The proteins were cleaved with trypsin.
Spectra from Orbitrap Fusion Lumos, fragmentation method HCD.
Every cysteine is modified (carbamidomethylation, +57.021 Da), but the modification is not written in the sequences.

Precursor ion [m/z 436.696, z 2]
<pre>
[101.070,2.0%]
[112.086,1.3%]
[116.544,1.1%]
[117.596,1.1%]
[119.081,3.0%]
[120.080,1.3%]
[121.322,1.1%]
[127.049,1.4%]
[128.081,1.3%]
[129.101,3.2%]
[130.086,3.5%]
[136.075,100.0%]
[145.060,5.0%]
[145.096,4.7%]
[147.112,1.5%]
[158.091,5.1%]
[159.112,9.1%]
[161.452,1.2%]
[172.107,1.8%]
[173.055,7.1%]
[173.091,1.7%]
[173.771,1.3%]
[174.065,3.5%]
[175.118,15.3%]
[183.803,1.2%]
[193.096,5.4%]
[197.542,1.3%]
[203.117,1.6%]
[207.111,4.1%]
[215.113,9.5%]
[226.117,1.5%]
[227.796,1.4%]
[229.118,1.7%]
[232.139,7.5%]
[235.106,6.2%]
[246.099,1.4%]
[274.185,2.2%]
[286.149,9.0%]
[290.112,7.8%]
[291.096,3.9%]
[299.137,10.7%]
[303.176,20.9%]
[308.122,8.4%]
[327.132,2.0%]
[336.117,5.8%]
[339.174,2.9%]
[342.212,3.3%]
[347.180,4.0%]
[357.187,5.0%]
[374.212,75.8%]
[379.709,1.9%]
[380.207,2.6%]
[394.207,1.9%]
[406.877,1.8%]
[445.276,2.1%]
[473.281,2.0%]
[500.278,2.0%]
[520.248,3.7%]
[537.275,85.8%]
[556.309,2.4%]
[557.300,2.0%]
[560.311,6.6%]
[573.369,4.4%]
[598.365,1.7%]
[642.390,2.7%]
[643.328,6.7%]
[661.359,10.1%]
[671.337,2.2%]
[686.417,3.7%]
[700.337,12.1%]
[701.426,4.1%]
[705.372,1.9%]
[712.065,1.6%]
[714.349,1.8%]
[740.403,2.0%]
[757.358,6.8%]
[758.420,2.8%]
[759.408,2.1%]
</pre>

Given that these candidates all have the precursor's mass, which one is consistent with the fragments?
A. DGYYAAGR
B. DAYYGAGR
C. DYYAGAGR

Choice A, DGYYAAGR. Compare the matched b and y ions: 9 for A, 4 for B and 4 for C.

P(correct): 99%
Interpreted peaks: {"136.075": "immonium Y", "537.275": "y5", "374.212": "y4", "303.176": "y3", "175.118": "y1", "700.337": "y6", "299.137": "int YY-CO", "215.113": "y2-NH3", "286.149": "y3-NH3", "308.122": "a3", "232.139": "y2", "173.055": "b2", "757.358": "y7", "235.106": "int YA", "336.117": "b3", "158.091": "y1-NH3", "145.060": "a2", "357.187": "y4-NH3", "207.111": "int YA-CO", "520.248": "y5-NH3", "327.132": "int YY", "112.086": "immonium R-NH3"}